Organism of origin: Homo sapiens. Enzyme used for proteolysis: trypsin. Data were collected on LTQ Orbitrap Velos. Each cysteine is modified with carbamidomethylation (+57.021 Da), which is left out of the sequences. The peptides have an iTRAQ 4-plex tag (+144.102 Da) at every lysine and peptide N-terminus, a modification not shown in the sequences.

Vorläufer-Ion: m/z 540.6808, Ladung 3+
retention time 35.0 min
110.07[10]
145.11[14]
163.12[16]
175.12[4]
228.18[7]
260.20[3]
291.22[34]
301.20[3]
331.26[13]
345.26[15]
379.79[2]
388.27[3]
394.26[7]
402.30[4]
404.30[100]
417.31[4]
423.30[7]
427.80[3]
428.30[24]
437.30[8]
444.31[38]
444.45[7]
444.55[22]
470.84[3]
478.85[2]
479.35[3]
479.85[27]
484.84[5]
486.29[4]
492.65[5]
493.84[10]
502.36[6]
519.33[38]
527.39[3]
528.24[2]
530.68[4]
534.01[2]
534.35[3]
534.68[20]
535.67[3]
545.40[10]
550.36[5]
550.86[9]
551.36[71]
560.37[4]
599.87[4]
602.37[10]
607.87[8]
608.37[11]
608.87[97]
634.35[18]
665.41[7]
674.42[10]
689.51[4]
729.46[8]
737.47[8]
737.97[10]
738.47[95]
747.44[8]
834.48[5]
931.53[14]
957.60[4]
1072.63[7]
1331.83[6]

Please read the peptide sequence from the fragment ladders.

From precursor m/z 540.6808 and charge 3+, the neutral mass comes to 1619.021 Da.

From the C-terminus, the y series, with water plus one proton (19.018) as its origin:
y1 291.22: +272.20 = K(+144.10)
y2 404.30: +113.08 = L/I
y3 519.33: +115.03 = D
y4 634.35: +115.02 = D
y5 747.44: +113.09 = L/I
y6 834.48: +87.04 = S
y7 931.53: +97.05 = P
Step from the last y ion to MH+: 688.50 = perhaps K(+144.10) + K(+144.10), after taking off the terminal +144.10

b series, N-terminal end first, starting from the mass of a proton (1.007):
b1 417.31: +416.30 = K(+144.10) with the terminal +144.10
b2 689.51: +272.20 = K(+144.10)

Spectrum assigned to KKPSLDDLK (calc. 1619.011 Da). Telling L from I takes more than these masses.

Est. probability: 0.90
Ions assigned:
y_2 404.30
b_7²⁺ 608.87
b_6²⁺ 551.36
y_3 519.33
y_1 291.22
b_4-H2O²⁺ 428.30
precursor-H2O³⁺ 534.68
y_4 634.35
b_2²⁺ 345.26
y_7 931.53
b_5²⁺ 493.84
y_8²⁺ 602.37
b_4²⁺ 437.30
y_5 747.44
b_8²⁺ 665.41
b_5-H2O²⁺ 484.84
y_6 834.48
b_2 689.51
b_7-H2O²⁺ 599.87
b_1 417.31
internal-PSLDD 528.24